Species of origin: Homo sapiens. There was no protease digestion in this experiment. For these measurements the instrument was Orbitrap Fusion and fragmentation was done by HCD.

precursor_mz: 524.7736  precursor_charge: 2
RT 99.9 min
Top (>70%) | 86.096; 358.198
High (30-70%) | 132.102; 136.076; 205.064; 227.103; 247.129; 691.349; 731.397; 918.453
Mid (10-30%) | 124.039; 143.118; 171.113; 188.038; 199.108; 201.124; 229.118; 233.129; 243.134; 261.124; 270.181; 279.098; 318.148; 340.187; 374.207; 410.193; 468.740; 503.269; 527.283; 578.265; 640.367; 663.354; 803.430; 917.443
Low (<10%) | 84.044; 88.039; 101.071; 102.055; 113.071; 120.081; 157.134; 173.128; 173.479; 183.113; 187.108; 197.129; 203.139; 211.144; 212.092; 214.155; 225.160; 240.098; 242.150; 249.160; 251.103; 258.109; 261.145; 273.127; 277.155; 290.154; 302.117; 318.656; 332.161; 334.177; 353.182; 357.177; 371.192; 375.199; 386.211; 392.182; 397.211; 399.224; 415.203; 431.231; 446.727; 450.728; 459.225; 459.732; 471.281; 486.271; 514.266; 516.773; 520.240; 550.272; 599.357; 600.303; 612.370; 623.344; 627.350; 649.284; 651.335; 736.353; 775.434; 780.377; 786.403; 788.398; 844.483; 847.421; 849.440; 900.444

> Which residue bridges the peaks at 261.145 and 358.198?
Gap 97.053: proline (P), residue mass 97.053.

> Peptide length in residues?
9 residues.

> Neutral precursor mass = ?
1047.533 Da, the result of (m/z minus 1.00728) times 2.

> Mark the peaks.
y(1) +L = 132.10; y(2) +E = 261.15; y(3) +P = 358.20; y(4) +L = 471.28; y(6) +PY = 731.40; y(7) +I = 844.48; b(2) +GM[+15.9949] = 205.06; b(3) +I = 318.15; b(4) +P = 415.20; b(5) +Y = 578.27; b(6) +L = 691.35; b(7) +P = 788.40; b(8) +E = 917.44; y(2)-H2O = 243.13; y(3)-H2O = 340.19; b(5)-CH4SO = 514.27; b(6)-CH4SO = 627.35; a(3) = 290.15; a(5) = 550.27; a(6) = 663.35; internal PE-CO = 199.11; internal IP = 211.14; internal PE = 227.10; internal PY-CO = 233.13; internal YL-CO = 249.16; internal PY = 261.12; internal YL = 277.16; internal IPY = 374.21; internal PYLPE = 600.30; immonium E-H2O = 84.04; immonium L/I = 86.10; immonium E = 102.06; immonium Y = 136.08

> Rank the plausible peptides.
GM[+15.9949]IPYLPEL
Assignment confidence: 99%
Probable co-eluting peptide: GLVEQLYDL, 2+, precursor 525.28. Ions: b(2) = 171.11; y(2) = 247.13; b(3) = 270.18; b(4) = 399.22; y(3) = 410.19; b(5) = 527.28; b(6) = 640.37; y(5) = 651.34; y(6) = 780.38; b(7) = 803.43; b(8) = 918.45